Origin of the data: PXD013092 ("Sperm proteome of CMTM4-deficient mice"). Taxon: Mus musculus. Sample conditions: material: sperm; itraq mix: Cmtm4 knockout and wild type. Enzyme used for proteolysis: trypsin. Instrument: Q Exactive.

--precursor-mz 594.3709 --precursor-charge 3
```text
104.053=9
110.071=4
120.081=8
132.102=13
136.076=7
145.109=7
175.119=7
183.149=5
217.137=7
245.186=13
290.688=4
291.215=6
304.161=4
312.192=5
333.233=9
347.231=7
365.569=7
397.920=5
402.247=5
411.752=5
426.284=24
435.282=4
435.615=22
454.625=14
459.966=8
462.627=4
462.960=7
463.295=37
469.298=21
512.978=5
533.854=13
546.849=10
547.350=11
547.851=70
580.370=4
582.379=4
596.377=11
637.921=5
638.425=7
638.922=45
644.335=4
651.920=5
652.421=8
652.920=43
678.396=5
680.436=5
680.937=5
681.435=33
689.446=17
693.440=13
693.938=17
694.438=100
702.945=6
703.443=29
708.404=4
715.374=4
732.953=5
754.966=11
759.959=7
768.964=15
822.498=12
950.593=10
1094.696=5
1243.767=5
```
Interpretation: [iTRAQ4plex]-K[iTRAQ4plex]YLEK[iTRAQ4plex]PITMLL (almost certain, 99%)
PTMs: an iTRAQ 4-plex tag on the N-terminus, an iTRAQ 4-plex tag on K1 and an iTRAQ 4-plex tag on K5 | Formula: C76[13C]9H145N16[15N]3O19S | Monoisotopic mass: 1780.0898 Da | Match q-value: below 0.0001 | From protein: Dihydrolipoyllysine-residue acetyltransferase component of pyruvate dehydrogenase complex, mitochondrial (Dlat, Q8BMF4) | Protein positions: 632-642 | Observed mass: 1780.091 Da
Explained peaks:
```text
104.053=9 [immonium M]
110.071=4 [?]
120.081=8 [?]
132.102=13 [y1]
136.076=7 [immonium Y]
145.109=7 [whole tag]
175.119=7 [?]
183.149=5 [?]
217.137=7 [?]
245.186=13 [y2]
290.688=4 [b2(2+)]
291.215=6 [?]
304.161=4 [?]
312.192=5 [PIT internal]
333.233=9 [?]
347.231=7 [b3(2+)]
365.569=7 [?]
397.920=5 [?]
402.247=5 [EK[iTRAQ4plex] internal]
411.752=5 [b4(2+)]
426.284=24 [?]
435.282=4 [?]
435.615=22 [?]
454.625=14 [?]
459.966=8 [?]
462.627=4 [?]
462.960=7 [?]
463.295=37 [?]
469.298=21 [?]
512.978=5 [?]
533.854=13 [?]
546.849=10 [?]
547.350=11 [?]
547.851=70 [b5(2+)]
580.370=4 [b2]
582.379=4 [?]
596.377=11 [b6(2+)]
637.921=5 [?]
638.425=7 [?]
638.922=45 [?]
644.335=4 [?]
651.920=5 [?]
652.421=8 [?]
652.920=43 [b7(2+)]
678.396=5 [YLEK[iTRAQ4plex] internal]
680.436=5 [?]
680.937=5 [?]
681.435=33 [?]
689.446=17 [?]
693.440=13 [?]
693.938=17 [?]
694.438=100 [b8-H2O(2+)]
702.945=6 [?]
703.443=29 [b8(2+)]
708.404=4 [?]
715.374=4 [?]
732.953=5 [?]
754.966=11 [?]
759.959=7 [b9-H2O(2+)]
768.964=15 [b9(2+)]
822.498=12 [b4]
950.593=10 [?]
1094.696=5 [b5]
1243.767=5 [?]
```